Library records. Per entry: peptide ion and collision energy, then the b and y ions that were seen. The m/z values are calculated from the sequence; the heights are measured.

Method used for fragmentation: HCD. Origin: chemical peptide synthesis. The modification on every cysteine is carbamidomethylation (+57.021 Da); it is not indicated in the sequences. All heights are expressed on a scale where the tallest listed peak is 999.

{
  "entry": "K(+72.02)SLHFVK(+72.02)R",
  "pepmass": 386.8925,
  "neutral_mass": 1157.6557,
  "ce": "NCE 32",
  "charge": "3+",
  "peaks": [[175.119, 746, "y1"], [201.123, 64, "b3 2+"], [237.655, 20, "y3 2+"], [269.653, 148, "b4 2+"], [288.155, 53, "b2"], [311.190, 149, "y4 2+"], [343.187, 51, "b5 2+"], [375.235, 374, "y2"], [379.719, 999, "y5 2+"], [401.239, 170, "b3"], [436.261, 139, "y6 2+"], [474.303, 566, "y3"], [479.777, 794, "y7 2+"], [538.298, 246, "b4"], [621.372, 821, "y4"], [685.367, 36, "b5"], [758.431, 181, "y5"], [784.435, 31, "b6"], [958.547, 5, "y7"]]
}

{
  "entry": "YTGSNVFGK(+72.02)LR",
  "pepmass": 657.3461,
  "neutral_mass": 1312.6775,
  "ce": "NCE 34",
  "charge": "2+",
  "peaks": [[175.119, 229, "y1"], [265.118, 155, "b2"], [288.203, 87, "y2"], [322.140, 21, "b3"], [346.708, 18, "y5 2+"], [409.172, 14, "b4"], [488.319, 34, "y3"], [545.341, 426, "y4"], [622.283, 17, "b6"], [692.409, 999, "y5"], [791.477, 236, "y6"], [905.520, 233, "y7"], [992.552, 163, "y8"], [1049.574, 775, "y9"], [1150.621, 176, "y10"]]
}

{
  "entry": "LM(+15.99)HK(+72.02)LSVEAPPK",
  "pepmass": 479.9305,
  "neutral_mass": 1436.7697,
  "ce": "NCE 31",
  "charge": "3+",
  "peaks": [[147.113, 999, "y1"], [171.113, 75, "y3 2+"], [244.166, 88, "y2"], [299.655, 14, "b4 2+"], [320.687, 7, "y6 2+"], [341.218, 215, "y3"], [356.197, 48, "b5 2+"], [399.713, 44, "b6 2+"], [412.255, 105, "y4"], [541.298, 99, "y5"], [589.332, 34, "y10 2+"], [598.302, 65, "b4"], [640.366, 36, "y6"], [662.850, 17, "y11 2+"], [711.386, 41, "b5"], [727.398, 64, "y7"], [798.418, 36, "b6"], [840.483, 3, "y8"], [897.486, 5, "b7"], [1026.529, 7, "b8"], [1040.599, 5, "y9"], [1097.566, 4, "b9"]]
}

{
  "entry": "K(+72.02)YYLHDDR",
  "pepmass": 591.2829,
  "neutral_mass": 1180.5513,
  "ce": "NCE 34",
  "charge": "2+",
  "peaks": [[175.119, 468, "y1"], [271.620, 101, "y4 2+"], [290.146, 640, "y2"], [328.162, 51, "y5 2+"], [364.187, 382, "b2"], [405.173, 198, "y3"], [409.693, 73, "y6 2+"], [491.225, 51, "y7 2+"], [527.250, 327, "b3"], [542.232, 515, "y4"], [640.334, 25, "b4"], [655.316, 504, "y5"], [777.393, 30, "b5"], [818.379, 999, "y6"], [892.420, 50, "b6"], [981.442, 421, "y7"], [1007.447, 14, "b7"]]
}

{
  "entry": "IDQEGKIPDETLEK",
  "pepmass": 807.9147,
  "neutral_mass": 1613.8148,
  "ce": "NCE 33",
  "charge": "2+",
  "peaks": [[147.113, 208, "y1"], [229.118, 152, "b2"], [276.155, 182, "y2"], [357.177, 204, "b3"], [389.239, 133, "y3"], [486.219, 119, "b4"], [490.287, 55, "y4"], [543.241, 80, "b5"], [619.330, 170, "y5"], [671.336, 175, "b6"], [693.859, 73, "y12 2+"], [734.357, 79, "y6"], [751.373, 198, "y13 2+"], [784.420, 272, "b7"], [831.409, 999, "y7"], [944.494, 296, "y8"], [1129.610, 323, "y10"], [1226.590, 70, "b11"], [1258.652, 65, "y11"]]
}